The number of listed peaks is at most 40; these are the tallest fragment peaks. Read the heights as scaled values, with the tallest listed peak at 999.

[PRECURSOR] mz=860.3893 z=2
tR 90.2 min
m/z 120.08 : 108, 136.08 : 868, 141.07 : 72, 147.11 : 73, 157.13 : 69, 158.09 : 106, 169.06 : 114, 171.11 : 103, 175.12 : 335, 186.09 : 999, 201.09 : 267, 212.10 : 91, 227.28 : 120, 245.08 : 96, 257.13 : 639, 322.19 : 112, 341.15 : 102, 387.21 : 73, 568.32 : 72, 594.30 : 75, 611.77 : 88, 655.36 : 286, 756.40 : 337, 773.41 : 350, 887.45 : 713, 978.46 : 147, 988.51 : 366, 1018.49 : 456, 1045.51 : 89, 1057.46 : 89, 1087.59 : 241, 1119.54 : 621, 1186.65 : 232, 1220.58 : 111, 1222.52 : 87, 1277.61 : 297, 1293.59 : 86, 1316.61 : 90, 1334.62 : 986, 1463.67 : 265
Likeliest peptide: ANAEGGTTMMTSFVFR
ID confidence: probable
Chemical formula: C73H114N20O24S2 | Error: -6.7 ppm | Matched intensity: 66% | Backbone bonds with an ion: 13 of 15 | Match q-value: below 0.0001 | Protein match: prephenate dehydratase (Pden_1809, A1B312) | Species: Paracoccus denitrificans | Order not fixed by the main ion series: A1-N2, F13-V14
Annotated peaks:
120.08,F immonium
158.09,a2
169.06,b2-NH3
175.12,y1
186.09,b2
201.09,internal-AE
257.13,b3
322.19,y2
568.32,y4
655.36,y5
756.40,y6
887.45,y7
1018.49,y8
1119.54,y9
1220.58,y10
1277.61,y11
1316.61,y12-H2O
1334.62,y12
1463.67,y13

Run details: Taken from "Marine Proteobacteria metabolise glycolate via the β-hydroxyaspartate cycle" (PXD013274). Origin (species): Paracoccus denitrificans PD1222. Conditions of this sample: strain: PD1222; material: cells; time: mid-exponential phase; extract: SDS lysate, tryptic peptides (SP3). The sample was digested using trypsin. Instrument of acquisition: Q Exactive.